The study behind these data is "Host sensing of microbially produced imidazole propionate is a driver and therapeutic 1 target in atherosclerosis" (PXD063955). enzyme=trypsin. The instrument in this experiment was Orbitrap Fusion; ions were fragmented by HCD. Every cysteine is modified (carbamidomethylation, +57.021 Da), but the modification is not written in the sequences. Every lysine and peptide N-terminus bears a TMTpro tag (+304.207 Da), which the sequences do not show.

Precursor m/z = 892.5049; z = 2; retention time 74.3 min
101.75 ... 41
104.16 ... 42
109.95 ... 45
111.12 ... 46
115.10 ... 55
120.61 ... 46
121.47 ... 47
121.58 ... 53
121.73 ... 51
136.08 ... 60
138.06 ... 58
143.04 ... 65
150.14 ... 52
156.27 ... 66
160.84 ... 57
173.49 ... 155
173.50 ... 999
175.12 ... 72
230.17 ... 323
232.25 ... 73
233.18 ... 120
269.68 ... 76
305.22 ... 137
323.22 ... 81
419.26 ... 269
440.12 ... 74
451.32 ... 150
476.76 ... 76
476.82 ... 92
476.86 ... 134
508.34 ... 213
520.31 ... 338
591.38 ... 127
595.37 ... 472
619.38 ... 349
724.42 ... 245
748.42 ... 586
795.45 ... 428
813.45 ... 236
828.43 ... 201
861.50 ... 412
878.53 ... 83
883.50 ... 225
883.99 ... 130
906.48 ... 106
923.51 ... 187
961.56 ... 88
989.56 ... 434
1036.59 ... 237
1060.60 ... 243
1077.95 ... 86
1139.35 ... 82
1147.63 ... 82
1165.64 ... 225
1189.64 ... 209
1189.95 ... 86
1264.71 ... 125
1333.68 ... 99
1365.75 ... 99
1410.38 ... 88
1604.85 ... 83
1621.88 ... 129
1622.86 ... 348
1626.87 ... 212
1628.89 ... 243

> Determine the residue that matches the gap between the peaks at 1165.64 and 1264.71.
The interval measures 99.07 and matches valine (V), residue mass 99.07.

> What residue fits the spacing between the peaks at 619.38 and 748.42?
Observed difference: 129.04. Matching residue: glutamate (E). Residue mass: 129.04.

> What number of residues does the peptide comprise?
A total of 11 residues.

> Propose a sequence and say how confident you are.
NTVELQAESGK, probability 0.99

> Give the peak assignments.
305.22: cleaved tag
419.26: b1
451.32: y1
508.34: y2
520.31: b2
591.38: a3
595.37: y3
619.38: b3
724.42: y4
748.42: b4
795.45: y5
861.50: b5
883.50: parent-H2O^2
883.99: parent-NH3^2
906.48: y6-NH3
923.51: y6
961.56: a6
989.56: b6
1036.59: y7
1060.60: b7
1147.63: y8-H2O
1165.64: y8
1189.64: b8
1264.71: y9
1333.68: b10
1365.75: y10

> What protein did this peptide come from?
Protein phosphatase 1G (Ppm1g, Q61074), residues 506 to 516.

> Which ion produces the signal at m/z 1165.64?
m/z 1165.64 is identified as y8, representing the last 8 residues (ELQAESGK), charge 1+.

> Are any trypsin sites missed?
Missed sites: 0.

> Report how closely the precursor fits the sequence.
theoretical_mz=892.5059; error=-1.1 ppm.